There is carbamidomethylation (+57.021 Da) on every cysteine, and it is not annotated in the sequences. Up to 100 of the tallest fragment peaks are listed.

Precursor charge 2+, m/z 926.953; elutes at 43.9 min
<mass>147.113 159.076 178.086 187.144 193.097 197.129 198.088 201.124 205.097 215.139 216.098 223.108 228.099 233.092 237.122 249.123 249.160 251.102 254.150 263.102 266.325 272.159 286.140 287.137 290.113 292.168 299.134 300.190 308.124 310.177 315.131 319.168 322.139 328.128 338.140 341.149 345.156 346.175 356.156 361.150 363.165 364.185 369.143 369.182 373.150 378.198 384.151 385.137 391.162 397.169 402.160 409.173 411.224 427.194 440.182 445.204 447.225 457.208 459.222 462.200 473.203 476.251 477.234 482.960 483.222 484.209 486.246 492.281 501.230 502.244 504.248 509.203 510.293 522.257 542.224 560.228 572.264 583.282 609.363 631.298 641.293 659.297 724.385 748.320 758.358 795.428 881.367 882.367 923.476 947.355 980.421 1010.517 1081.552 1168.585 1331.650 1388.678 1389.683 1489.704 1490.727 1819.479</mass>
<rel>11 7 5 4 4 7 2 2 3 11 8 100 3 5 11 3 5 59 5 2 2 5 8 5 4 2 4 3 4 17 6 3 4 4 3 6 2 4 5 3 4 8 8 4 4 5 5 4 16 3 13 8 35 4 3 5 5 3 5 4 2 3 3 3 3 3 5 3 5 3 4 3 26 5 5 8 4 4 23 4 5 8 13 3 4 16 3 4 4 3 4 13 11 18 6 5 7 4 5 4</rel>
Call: SYITGYSASQADVVTYK, confident, 99%
Modified residues: none | Formula: C83H125N19O29 | Calculated monoisotopic mass: 1851.8891 Da | Explained intensity: 68% | Backbone bonds with an ion: 15 of 16 | Organism: Madurella mycetomatis | Stretches of unproven order: S1-Y2
Peaks accounted for:
147.113: y1
159.076: internal TG
187.144: internal IT-CO
197.129: internal IT-H2O
198.088: internal SQ-H2O
201.124: internal VT
215.139: internal IT
216.098: internal SQ
223.108: a2
233.092: b2-H2O
251.102: b2
254.150: internal ITG-H2O
272.159: internal ITG
286.140: internal ADV
287.137: internal ASQ
290.113: internal GYS-H2O
292.168: y2-H2O
300.190: internal VVT
308.124: internal GYS
310.177: y2
315.131: internal QAD
322.139: internal TGY
346.175: b3-H2O
364.185: b3
402.160: internal SQAD
409.173: internal TGYS
411.224: y3
447.225: b4-H2O
492.281: y4-H2O
504.248: b5-H2O
510.293: y4
522.257: b5
609.363: y5
724.385: y6
795.428: y7
923.476: y8
1010.517: y9
1081.552: y10
1168.585: y11
1331.650: y12
1388.678: y13
1389.683: y13 iso1
1489.704: y14

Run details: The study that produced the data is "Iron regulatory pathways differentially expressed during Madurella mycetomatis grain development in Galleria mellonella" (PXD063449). Species: Madurella mycetomatis. Digestion protease: trypsin. Fragment spectra were generated by HCD and measured on Q Exactive.